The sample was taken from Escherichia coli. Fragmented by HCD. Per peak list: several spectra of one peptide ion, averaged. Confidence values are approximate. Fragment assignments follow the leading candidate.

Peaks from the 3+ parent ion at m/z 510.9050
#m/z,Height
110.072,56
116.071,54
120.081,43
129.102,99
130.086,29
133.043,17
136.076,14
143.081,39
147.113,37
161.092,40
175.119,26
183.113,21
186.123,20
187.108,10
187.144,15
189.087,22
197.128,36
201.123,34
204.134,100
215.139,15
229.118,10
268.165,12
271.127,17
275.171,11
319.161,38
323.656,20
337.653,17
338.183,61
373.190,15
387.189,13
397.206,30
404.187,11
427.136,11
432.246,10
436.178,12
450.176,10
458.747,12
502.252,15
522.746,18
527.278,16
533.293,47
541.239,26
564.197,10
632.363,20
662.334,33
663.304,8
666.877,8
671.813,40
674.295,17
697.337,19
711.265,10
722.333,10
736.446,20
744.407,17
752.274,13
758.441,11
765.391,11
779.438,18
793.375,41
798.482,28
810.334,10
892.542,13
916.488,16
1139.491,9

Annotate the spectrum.
imm. H = 110.072, imm. F = 120.081, y1-H2O = 129.102, y1-NH3 = 130.086, imm. C(cam) = 133.043, y1 = 147.113, a2 = 161.092, int. VT-H2O = 183.113, y2-H2O = 186.123, y2-NH3 = 187.108, int. TI-CO = 187.144, b2 = 189.087, int. TI-H2O = 197.128, int. VT = 201.123, y2 = 204.134, int. TI = 215.139, int. ID = 229.118, y3 = 319.161, int. TIDG = 387.189, int. C[Carbamidomethyl]EH = 427.136, y4 = 432.246, b7²⁺ = 450.176, y8²⁺ = 458.747, y9²⁺ = 527.278, y5 = 533.293, int. C[Carbamidomethyl]EHH = 564.197, y6 = 632.363, y11-NH3²⁺ = 663.304, y11²⁺ = 671.813, y12²⁺ = 722.333, b6 = 752.274, y8 = 916.488

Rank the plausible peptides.
STC[Carbamidomethyl]EHHFVTIDGK (firm)

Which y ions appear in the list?
y1, y2, y3, y4, y5, y6, y8, y9, y11 and y12.